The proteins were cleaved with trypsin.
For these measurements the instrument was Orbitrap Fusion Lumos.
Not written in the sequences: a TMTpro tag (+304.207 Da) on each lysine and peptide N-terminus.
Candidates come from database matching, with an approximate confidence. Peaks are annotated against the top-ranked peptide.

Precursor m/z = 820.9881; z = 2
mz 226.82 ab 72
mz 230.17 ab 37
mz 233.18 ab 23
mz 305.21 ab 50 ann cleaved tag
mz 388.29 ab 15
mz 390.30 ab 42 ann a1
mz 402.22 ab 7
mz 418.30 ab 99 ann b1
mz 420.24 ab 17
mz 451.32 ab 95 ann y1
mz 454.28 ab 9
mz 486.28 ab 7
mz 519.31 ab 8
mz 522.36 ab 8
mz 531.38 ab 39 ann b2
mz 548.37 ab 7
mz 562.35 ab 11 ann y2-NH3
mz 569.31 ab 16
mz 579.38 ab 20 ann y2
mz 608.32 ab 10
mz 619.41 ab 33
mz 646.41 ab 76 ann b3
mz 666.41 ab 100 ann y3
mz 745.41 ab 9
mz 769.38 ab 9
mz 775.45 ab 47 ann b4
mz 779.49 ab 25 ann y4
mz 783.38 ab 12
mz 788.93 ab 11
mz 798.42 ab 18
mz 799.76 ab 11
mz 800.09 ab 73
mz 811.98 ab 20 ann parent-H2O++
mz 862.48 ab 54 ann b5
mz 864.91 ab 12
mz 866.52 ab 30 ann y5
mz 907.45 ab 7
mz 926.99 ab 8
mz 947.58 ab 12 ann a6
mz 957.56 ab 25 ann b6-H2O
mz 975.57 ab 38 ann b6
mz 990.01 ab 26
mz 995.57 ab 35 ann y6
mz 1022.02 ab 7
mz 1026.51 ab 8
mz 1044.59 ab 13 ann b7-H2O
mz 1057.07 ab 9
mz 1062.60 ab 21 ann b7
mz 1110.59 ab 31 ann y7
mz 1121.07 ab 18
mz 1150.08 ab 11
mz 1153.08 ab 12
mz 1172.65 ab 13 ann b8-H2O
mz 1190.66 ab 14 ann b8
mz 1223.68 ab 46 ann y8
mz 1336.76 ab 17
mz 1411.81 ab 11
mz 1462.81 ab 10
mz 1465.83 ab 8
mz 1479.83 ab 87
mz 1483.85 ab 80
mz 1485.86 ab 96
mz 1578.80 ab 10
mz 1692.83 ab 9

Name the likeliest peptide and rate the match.
IIDESISQK
Confidence: 0.99
Other possibilities: none close

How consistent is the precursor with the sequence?
A theoretical m/z of 820.9894 puts the error at -1.5 ppm.

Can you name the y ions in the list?
y1, y2, y3, y4, y5, y6, y7 and y8.